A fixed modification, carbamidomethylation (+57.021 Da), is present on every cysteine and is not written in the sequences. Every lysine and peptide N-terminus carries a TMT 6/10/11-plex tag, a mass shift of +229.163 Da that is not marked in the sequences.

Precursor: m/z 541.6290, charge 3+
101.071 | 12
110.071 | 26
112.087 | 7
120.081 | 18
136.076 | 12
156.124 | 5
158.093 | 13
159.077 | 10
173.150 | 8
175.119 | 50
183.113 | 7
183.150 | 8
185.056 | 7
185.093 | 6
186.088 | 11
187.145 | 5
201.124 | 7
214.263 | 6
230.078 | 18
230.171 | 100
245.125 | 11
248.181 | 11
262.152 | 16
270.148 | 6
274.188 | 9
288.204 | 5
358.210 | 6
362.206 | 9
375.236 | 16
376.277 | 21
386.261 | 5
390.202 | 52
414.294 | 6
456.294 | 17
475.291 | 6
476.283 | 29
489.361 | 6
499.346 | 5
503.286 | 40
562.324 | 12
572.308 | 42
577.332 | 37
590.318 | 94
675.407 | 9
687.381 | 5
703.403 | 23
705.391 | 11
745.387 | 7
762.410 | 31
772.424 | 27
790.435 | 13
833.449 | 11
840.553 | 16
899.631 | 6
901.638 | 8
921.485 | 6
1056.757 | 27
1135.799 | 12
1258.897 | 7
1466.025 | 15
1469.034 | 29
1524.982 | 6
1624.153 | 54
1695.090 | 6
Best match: CLSLSAGQTTLSR
How sure: 99%
Mods: only the fixed ones
Elemental formula: C64[13C]4H120N19[15N]O23S
Share of listed intensity explained: 64%
Backbone bonds with an ion: 12 of 12
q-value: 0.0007
Order taken from the database: none
Peak identities:
101.071,imm Q
112.087,imm R-NH3
158.093,y1-NH3
159.077,internal SA
175.119,y1
183.113,internal LS-H2O
186.088,internal GQ
201.124,internal LS
230.171,whole tag
245.125,y2-NH3
262.152,y2
358.210,y3-NH3
362.206,a1
375.236,y3
390.202,b1
475.291,a2
476.283,y4
503.286,b2
562.324,a3
572.308,b3-H2O
577.332,y5
590.318,b3
675.407,a4
687.381,y6-H2O
703.403,b4
705.391,y6
745.387,y7-NH3
762.410,y7
772.424,b5-H2O
790.435,b5
833.449,y8

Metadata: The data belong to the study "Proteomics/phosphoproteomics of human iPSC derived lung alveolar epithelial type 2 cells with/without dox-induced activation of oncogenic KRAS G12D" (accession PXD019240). Organism(s): Homo sapiens. Experimental condition: strain: iPSC line with NKX2-1 GFP and SFTPC tdTomato reporters; material: iPSC-derived alveolar epithelial type 2 cells; genotype: doxycycline-inducible KRAS G12D in AAVS1; extract: whole proteome; tmt mix: doxycycline vs vehicle. Cleavage enzyme: trypsin. The data come from Q Exactive HF-X. Multiply charged fragments may be listed at their singly charged m/z, since the data were charge-deconvoluted.